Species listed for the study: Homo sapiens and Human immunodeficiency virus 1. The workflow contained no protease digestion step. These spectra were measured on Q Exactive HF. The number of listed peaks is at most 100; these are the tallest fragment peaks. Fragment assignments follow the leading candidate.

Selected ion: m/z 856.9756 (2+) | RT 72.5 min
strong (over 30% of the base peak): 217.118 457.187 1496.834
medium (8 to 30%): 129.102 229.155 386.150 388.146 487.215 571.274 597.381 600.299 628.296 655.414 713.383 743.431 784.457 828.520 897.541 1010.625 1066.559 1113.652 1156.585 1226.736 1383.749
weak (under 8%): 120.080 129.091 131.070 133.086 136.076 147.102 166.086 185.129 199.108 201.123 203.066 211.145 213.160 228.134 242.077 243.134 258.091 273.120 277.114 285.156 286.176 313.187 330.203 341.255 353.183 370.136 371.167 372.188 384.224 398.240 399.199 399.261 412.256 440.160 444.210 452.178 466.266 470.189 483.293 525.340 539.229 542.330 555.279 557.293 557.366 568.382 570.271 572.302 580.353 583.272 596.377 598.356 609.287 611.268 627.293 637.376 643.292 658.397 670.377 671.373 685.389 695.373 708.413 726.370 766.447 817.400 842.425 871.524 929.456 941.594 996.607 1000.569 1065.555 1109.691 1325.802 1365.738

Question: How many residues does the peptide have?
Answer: The peptide is 16 residues long.

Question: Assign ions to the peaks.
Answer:
199.11	y2-H2O
203.07	b2
217.12	y2
242.08	b3-H2O
273.12	SGQ internal
285.16	GQV internal
330.20	y3
341.26	IKV internal
370.14	b4-H2O
372.19	SGQV internal
388.15	b4
398.24	GQVL internal
444.21	LESN internal
470.19	b5-NH3
487.22	b5
557.37	y5
572.30	a6
583.27	b6-NH3
600.30	b6
685.39	a7
695.37	b7-H2O
713.38	b7
842.43	b8
871.52	y8
929.46	b9
1000.57	y9
1113.65	y10
1156.59	b11
1226.74	y11
1325.80	y12
1365.74	b13-H2O
1383.75	b13
1496.83	b14

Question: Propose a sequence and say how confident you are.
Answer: DSGQVLLESNIKVLPT [high]

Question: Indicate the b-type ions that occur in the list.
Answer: b2, b4, b5, b6, b7, b8, b9, b11, b13 and b14.